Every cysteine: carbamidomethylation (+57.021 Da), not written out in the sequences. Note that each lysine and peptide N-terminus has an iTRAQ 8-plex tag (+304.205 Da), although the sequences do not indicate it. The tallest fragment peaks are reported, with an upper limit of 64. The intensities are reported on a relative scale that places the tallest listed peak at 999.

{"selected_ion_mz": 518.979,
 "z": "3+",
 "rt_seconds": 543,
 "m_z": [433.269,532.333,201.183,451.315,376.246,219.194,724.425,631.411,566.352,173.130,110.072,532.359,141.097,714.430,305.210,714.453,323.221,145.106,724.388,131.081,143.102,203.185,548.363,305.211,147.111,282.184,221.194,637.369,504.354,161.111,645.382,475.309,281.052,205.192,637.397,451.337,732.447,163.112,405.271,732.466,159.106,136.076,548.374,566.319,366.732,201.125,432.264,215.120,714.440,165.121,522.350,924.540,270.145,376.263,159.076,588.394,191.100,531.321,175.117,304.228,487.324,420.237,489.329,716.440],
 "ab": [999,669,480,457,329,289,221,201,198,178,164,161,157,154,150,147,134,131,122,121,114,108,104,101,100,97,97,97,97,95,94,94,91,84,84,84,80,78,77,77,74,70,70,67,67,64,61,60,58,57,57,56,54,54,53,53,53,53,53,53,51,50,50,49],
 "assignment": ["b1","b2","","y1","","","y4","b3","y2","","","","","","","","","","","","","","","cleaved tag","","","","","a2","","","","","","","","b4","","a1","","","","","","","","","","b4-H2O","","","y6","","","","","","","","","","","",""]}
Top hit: QVVTVSADK
Estimated probability: 99%
Chemical formula: C54[13C]14H119N17[15N]2O21
Intensity explained: 37%
Backbone bonds with an ion: 7 of 8
Neutral mass: 1553.915 Da
Order not shown by the fragments: S6-A7

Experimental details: This sample is of Arachis hypogaea origin. The sample: run type: fraction series; material: shell; extract: high-pH reversed-phase peptide fraction; itraq channels: mixed treatment conditions. The digestion used trypsin. The instrument in this experiment was TripleTOF 5600.